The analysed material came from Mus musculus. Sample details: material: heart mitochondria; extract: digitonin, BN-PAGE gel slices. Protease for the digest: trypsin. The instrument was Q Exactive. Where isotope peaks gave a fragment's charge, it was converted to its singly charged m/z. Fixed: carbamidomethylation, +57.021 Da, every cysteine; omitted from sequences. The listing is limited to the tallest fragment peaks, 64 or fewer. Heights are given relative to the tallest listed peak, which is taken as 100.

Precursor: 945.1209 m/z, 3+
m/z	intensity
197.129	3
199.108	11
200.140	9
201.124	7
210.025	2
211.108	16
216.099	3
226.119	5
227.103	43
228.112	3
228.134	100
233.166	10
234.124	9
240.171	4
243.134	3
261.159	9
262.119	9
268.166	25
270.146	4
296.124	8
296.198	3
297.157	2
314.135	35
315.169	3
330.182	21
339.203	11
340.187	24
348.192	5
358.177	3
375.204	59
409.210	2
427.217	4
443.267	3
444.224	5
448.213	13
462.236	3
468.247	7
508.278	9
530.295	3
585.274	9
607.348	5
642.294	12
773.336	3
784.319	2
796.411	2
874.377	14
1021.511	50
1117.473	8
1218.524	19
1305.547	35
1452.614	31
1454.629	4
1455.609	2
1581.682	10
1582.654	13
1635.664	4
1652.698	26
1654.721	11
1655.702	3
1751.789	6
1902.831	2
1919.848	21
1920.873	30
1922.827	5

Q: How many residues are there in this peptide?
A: 26 residues long.

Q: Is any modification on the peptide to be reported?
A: No, nothing to report.

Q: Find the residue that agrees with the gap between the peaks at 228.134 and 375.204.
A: The spacing comes out at 147.070. That corresponds to phenylalanine (F), residue mass 147.068.

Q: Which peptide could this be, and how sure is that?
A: LNFLSPELPAVAEFSTNETMGHSADR
Match probability: 95%

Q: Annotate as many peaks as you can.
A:
m/z 448.213: y4
m/z 585.274: y5
m/z 642.294: y6
m/z 773.336: y7
m/z 874.377: y8
m/z 1117.473: y10
m/z 1218.524: y11
m/z 1305.547: y12
m/z 1452.614: y13
m/z 1581.682: y14
m/z 1652.698: y15
m/z 1751.789: y16
m/z 1919.848: y18
m/z 228.134: b2
m/z 375.204: b3
m/z 216.099: y4-17^2
m/z 1635.664: y15-17
m/z 1902.831: y18-17
m/z 211.108: b2-17
m/z 358.177: b3-17
m/z 200.140: a2
m/z 199.108: internal PE-28
m/z 201.124: internal LS
m/z 227.103: internal PE
m/z 233.166: internal FL-28
m/z 234.124: internal NF-28
m/z 243.134: internal EL
m/z 261.159: internal FL
m/z 262.119: internal NF
m/z 268.166: internal PAV
m/z 296.124: internal SPE-18
m/z 314.135: internal SPE
m/z 330.182: internal FLS-18
m/z 339.203: internal PAVA
m/z 340.187: internal PEL
m/z 348.192: internal FLS
m/z 427.217: internal LSPE
m/z 462.236: internal NFLS
m/z 468.247: internal PAVAE
m/z 508.278: internal PELPA
m/z 607.348: internal PELPAV

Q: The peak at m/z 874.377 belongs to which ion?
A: Ion: y8. m/z: 874.377. Corresponds to the last 8 residues (TMGHSADR), charge 1+.

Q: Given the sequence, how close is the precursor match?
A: Taking 945.1202 as the calculated m/z, the error equals +0.7 ppm.